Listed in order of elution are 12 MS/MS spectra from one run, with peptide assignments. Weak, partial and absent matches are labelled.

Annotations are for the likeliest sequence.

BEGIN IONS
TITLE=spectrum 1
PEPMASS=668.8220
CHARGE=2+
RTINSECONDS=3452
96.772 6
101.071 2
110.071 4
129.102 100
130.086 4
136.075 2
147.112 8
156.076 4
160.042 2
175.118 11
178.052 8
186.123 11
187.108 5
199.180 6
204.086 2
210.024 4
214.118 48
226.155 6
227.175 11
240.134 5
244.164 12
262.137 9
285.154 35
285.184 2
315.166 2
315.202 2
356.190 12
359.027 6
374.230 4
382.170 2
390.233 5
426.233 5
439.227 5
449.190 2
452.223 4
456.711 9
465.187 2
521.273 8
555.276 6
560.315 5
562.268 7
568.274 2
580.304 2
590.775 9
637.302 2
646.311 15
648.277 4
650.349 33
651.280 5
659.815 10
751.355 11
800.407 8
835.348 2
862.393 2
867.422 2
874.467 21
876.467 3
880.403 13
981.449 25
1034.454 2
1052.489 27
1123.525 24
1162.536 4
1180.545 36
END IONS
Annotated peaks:
147.112  y1
262.137  y2
390.233  y3
521.273  y4
751.355  y6
880.403  y7
981.449  y8
1052.489  y9
1123.525  y10
562.268  y10^2
1180.545  y11
590.775  y11^2
214.118  b2
285.154  b3
356.190  b4
130.086  y1-NH3
862.393  y7-H2O
1162.536  y11-H2O
439.227  b5-H2O
568.274  b6-H2O
129.102  a1
186.123  a2
659.815  precursor-H2O^2
Call: [Carbamidomethyl]-VGAATETEMKDK
Estimated confidence: fairly confident, 85%
Also possible: none close
Monoisotopic mass: 1335.6340 Da
Backbone bonds with an ion: 10 of 11
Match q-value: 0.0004

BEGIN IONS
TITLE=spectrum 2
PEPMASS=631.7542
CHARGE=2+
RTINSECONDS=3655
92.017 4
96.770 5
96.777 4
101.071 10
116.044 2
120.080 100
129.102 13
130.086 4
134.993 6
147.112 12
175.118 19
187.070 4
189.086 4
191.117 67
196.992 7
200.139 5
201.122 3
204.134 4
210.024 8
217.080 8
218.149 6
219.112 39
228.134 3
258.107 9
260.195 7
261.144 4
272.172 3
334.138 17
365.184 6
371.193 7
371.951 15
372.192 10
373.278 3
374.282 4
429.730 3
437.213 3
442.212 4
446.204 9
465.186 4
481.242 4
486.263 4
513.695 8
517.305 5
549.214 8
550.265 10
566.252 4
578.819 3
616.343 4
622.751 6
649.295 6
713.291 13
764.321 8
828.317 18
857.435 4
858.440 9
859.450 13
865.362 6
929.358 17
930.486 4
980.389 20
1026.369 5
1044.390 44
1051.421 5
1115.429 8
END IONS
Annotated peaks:
147.112  y1
218.149  y2
365.184  y3
550.265  y5
713.291  y6
828.317  y7
929.358  y8
465.186  y8^2
1044.390  y9
1115.429  y10
219.112  b2
334.138  b3
129.102  y1-H2O
130.086  y1-NH3
200.139  y2-H2O
201.122  y2-NH3
486.263  y5-CH4SO
649.295  y6-CH4SO
764.321  y7-CH4SO
865.362  y8-CH4SO
980.389  y9-CH4SO
513.695  y9-H2O^2
549.214  y10-H2O^2
191.117  a2
622.751  precursor-H2O^2
187.070  int. AD
189.086  int. DT-CO
217.080  int. DT
101.071  immonium Q
120.080  immonium F
Call: FADTDM[Dioxidation]GQM[Oxidation]AK
Estimated confidence: fairly confident, 90%
Also possible: none close
Monoisotopic mass: 1261.4955 Da
Backbone bonds with an ion: 9 of 10
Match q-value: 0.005

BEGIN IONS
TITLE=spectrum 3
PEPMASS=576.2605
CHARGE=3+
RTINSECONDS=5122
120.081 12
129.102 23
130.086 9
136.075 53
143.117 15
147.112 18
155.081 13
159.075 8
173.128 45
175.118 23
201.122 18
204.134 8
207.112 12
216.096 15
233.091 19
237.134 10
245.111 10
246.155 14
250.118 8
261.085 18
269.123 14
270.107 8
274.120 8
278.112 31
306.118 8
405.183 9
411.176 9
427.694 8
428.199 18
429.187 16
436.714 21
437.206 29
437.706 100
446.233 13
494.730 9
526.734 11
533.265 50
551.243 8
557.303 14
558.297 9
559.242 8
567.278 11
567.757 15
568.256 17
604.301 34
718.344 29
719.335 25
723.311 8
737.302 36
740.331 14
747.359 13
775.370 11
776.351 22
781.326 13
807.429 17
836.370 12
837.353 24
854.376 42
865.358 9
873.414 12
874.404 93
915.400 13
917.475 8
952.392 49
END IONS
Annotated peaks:
175.118  y1
246.155  y2
446.233  y4
533.265  y5
604.301  y6
719.335  y7
776.351  y8
873.414  y9
437.206  y9^2
429.187  b3
740.331  b6
854.376  b7
427.694  b7^2
428.199  y9-H2O^2
274.120  b2-H2O
411.176  b3-H2O
723.311  b6-NH3
836.370  b7-H2O
837.353  b7-NH3
269.123  int. NPG
270.107  int. PGN[Deamidated]
136.075  immonium Y
Call: QYHPDVNPGN[Deamidated]ASAEAR
Estimated confidence: fairly confident, 90%
Also possible: none close
Monoisotopic mass: 1725.7707 Da
Backbone bonds with an ion: 10 of 15
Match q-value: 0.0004

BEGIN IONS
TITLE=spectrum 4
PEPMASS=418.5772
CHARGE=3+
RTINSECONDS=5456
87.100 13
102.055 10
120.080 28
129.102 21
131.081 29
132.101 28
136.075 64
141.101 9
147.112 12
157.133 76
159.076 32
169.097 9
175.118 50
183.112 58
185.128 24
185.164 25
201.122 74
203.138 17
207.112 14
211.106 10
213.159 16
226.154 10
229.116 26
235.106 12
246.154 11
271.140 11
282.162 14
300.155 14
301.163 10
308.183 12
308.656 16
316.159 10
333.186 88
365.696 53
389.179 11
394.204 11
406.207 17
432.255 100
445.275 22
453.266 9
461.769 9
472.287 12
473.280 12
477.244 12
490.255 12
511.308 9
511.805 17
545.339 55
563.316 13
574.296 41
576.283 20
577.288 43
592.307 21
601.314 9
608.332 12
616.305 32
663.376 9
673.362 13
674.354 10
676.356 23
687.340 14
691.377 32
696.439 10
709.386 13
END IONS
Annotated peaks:
175.118  y1
246.154  y2
333.186  y3
432.255  y4
545.339  y5
709.386  b6
316.159  y3-NH3
394.204  b3-H2O
592.307  b5-H2O
691.377  b6-H2O
102.055  a1
Call: EPK[Carbamidomethyl]PTVLVSAR
Estimated confidence: tentative, 50%
Also possible: E[Carbamidomethyl]PKPTVLVSAR (doubtful, 10%); [Carbamidomethyl]-EPKPTVLVSAR (doubtful, 10%)
Too few site-determining ions to place the modification firmly.

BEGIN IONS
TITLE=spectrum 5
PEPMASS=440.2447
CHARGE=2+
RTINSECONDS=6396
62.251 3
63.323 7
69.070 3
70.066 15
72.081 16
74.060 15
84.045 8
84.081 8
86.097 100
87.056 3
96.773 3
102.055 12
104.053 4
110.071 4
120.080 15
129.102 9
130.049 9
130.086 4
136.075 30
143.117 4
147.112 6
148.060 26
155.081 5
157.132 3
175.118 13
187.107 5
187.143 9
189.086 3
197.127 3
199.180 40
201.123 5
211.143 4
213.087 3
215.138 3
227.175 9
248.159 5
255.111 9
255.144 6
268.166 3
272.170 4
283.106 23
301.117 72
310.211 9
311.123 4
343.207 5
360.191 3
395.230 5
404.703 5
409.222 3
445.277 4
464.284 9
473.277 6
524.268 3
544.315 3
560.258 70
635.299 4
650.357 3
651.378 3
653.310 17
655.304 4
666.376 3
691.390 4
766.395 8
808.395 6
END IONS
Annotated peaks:
147.112  y1
248.159  y2
395.230  y3
524.268  y4
653.310  y5
766.395  y6
227.175  b2
129.102  y1-H2O
130.086  y1-NH3
635.299  y5-H2O
199.180  a2
74.060  immonium T
84.045  immonium E-H2O
84.081  immonium K-NH3
86.097  immonium L/I
102.055  immonium E
120.080  immonium F
Call: IIEEFTK
Estimated confidence: fairly confident, 95%
Also possible: none close
Monoisotopic mass: 878.4749 Da
Backbone bonds with an ion: 6 of 6
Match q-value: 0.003

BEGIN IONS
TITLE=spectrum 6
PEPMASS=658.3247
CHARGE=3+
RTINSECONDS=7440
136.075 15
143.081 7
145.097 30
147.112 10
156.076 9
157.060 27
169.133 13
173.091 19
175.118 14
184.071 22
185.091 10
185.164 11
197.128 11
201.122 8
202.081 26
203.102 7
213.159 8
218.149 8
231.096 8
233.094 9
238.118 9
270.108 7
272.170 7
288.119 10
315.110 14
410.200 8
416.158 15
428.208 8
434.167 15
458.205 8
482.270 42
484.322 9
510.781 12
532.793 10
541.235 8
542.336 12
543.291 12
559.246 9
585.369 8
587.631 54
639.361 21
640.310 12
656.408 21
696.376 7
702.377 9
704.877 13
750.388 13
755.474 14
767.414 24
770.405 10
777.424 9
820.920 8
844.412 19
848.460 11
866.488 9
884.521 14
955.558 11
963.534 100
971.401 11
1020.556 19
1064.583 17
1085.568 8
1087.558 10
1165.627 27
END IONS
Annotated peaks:
147.112  y1
218.149  y2
639.361  y6
767.414  y7
866.488  y8
963.534  y9
482.270  y9^2
1064.583  y10
532.793  y10^2
1165.627  y11
704.877  y14^2
770.405  y15^2
820.920  y16^2
202.081  b2
434.167  b4
201.122  y2-NH3
750.388  y7-NH3
184.071  b2-H2O
315.110  b3-H2O
416.158  b4-H2O
169.133  int. PV-CO
185.091  int. TT-H2O
197.128  int. PV
203.102  int. TT
233.094  int. MT
Call: [Carbamidomethyl]-GSMTMGSVTTPVQGNLHAK
Estimated confidence: leaning, 75%
Also possible: none close

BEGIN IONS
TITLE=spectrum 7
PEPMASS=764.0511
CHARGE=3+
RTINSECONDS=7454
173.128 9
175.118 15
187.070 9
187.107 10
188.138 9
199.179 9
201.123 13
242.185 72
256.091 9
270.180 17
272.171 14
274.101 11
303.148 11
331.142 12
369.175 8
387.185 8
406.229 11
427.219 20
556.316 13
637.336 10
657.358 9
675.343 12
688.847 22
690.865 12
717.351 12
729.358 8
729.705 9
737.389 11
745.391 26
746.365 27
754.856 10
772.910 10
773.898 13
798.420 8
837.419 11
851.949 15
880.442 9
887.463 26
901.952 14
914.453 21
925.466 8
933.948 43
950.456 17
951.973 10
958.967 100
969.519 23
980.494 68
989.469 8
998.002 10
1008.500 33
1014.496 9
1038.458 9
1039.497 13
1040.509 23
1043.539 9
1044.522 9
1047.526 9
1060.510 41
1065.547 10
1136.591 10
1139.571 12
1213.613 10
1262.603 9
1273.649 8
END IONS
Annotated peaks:
175.118  y1
688.847  y12^2
745.391  y13^2
851.949  y15^2
887.463  y16^2
980.494  y18^2
1060.510  y19^2
331.142  b2
1262.603  y11-NH3
303.148  a2
Call: [Carbamidomethyl]-IC[Carbamidomethyl]GEANVLPSSTNPTRPYTR
Estimated confidence: doubtful, 30%
Also possible: none close

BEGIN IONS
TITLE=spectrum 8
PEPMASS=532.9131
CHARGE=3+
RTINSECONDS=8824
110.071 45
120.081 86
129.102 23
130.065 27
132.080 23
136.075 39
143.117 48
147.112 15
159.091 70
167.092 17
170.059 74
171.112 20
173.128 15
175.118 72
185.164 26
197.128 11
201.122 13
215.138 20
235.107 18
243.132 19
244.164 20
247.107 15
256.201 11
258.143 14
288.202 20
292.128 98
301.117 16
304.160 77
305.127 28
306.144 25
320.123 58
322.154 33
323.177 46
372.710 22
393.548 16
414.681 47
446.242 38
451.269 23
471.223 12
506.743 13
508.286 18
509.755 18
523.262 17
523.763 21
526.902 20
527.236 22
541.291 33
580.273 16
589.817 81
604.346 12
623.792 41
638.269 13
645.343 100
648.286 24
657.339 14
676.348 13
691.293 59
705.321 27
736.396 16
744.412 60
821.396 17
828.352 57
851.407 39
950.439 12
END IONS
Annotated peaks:
175.118  y1
304.160  y2
691.293  y6
828.352  y7
414.681  y7^2
471.223  y8^2
506.743  y9^2
580.273  y10^2
623.792  y11^2
705.321  y12^2
638.269  b11-NH3^2
322.154  a2
526.902  precursor-NH3^3
306.144  int. SFA
110.071  immonium H
120.081  immonium F
136.075  immonium Y
159.091  immonium W
527.236  precursor-NH3^3 13C
Call: WYSFAIHGTNDER isolated at M+1
Estimated confidence: confident, 99%
Also possible: none close
Monoisotopic mass: 1594.7165 Da
Backbone bonds with an ion: 9 of 12
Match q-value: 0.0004

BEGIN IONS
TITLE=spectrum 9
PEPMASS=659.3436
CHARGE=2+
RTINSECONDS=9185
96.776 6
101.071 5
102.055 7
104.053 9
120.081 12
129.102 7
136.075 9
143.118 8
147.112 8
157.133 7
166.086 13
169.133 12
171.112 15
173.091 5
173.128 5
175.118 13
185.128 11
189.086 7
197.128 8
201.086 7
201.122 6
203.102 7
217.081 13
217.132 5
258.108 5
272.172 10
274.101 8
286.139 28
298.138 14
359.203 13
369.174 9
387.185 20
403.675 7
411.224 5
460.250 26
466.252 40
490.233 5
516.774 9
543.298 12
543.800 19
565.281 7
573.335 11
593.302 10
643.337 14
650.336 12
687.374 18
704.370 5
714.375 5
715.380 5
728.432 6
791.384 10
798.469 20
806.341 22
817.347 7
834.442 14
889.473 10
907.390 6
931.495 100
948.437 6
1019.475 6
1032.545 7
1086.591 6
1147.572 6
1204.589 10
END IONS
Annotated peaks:
175.118  y1
272.172  y2
359.203  y3
460.250  y4
573.335  y5
687.374  y6
834.442  y7
931.495  y8
466.252  y8^2
1032.545  y9
516.774  y9^2
1147.572  y10
1204.589  y11
171.112  b2
286.139  b3
387.185  b4
565.281  y10-H2O^2
369.174  b4-H2O
143.118  a2
650.336  precursor-H2O^2
189.086  int. TS
217.081  int. DT
274.101  int. GDT
120.081  immonium F
Call: LGDTPFNITSPR
Estimated confidence: confident, 99%
Also possible: none close
Monoisotopic mass: 1316.6725 Da
Backbone bonds with an ion: 11 of 11
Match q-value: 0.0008
Peptide ends: one end was not made by the enzyme

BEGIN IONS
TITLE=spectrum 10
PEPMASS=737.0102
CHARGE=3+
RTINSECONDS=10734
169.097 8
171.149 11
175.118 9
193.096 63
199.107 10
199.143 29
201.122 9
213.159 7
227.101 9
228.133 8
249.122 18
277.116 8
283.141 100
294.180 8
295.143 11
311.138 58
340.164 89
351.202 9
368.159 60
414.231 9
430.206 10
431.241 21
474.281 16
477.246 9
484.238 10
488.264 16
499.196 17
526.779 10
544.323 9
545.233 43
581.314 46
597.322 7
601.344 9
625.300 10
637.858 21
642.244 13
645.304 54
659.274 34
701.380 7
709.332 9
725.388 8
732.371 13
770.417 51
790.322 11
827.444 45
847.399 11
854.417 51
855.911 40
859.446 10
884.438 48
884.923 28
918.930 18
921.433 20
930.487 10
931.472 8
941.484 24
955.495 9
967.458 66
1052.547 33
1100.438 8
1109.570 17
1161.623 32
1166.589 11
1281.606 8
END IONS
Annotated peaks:
294.180  y2
431.241  y3
544.323  y4
770.417  y6
955.495  y8
1052.547  y9
526.779  y9^2
1166.589  y10
1281.606  y11
855.911  y15^2
921.433  y16^2
368.159  b2
499.196  b3
847.399  y15-NH3^2
193.096  a1
340.164  a2
283.141  int. PGQ
430.206  int. PGQF
477.246  int. PEIH
545.233  int. PGQFD
659.274  int. PGQFDN
Call: [Carbamidomethyl]-YFMPGQFDNPANPEIHFK
Estimated confidence: leaning, 75%
Also possible: none close

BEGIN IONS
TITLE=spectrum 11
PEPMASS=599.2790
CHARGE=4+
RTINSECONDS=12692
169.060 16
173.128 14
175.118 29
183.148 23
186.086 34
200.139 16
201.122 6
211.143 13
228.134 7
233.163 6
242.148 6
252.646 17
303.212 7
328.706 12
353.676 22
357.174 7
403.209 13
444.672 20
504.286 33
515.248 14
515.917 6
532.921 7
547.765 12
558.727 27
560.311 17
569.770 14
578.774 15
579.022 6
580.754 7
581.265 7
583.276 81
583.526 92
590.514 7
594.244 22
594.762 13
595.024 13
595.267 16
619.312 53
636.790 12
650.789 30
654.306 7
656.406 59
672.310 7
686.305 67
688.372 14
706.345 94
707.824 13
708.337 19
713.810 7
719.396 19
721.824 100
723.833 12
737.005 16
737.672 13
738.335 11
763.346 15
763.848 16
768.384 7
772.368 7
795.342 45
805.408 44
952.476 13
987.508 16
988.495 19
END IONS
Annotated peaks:
175.118  y1
303.212  y2
504.286  y4
252.646  y4^2
619.312  y5
706.345  y6
353.676  y6^2
805.408  y7
403.209  y7^2
547.765  y10^2
737.005  y20^3
186.086  b2
763.848  y14-H2O^2
169.060  b2-NH3
583.276  precursor-CH4SO^4
595.024  precursor-NH3^4
583.526  precursor-CH4SO^4 13C
Call: GQFISTSEIDALAAM[Oxidation]VSDSNKR plus a calcium ion in place of two protons (+37.947 Da), site not determined
Estimated confidence: tentative, 40%
Also possible: none close

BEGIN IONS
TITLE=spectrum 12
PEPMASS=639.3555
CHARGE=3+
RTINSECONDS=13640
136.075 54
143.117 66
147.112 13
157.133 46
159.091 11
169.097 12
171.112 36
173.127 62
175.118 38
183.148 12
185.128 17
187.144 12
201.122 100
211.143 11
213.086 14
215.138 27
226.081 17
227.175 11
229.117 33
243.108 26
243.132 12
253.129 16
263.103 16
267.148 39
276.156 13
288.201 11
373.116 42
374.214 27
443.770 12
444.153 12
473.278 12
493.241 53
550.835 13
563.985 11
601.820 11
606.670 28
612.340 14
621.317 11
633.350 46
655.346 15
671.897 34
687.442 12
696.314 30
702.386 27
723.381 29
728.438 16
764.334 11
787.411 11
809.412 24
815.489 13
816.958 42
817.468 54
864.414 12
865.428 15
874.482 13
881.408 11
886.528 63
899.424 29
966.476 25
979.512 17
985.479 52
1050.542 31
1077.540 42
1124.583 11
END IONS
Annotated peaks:
147.112  y1
276.156  y2
687.442  y5
815.489  y6
886.528  y7
443.770  y7^2
550.835  y9^2
671.897  y11^2
728.438  y12^2
243.108  b2
226.081  b2-NH3
373.116  b3-NH3
444.153  b4-NH3
899.424  b8-H2O
633.350  precursor-H2O^3
Call: QNM[Oxidation]ALLETIAQK[Carbamidomethyl]ILEK
Estimated confidence: leaning, 70%
Also possible: none close

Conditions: Conditions of this sample: organism: Synechococcus; treatment: cyanophage infection. The protein sample was treated with trypsin for digestion. The measurements used Q Exactive as the mass spectrometer and HCD for fragmentation.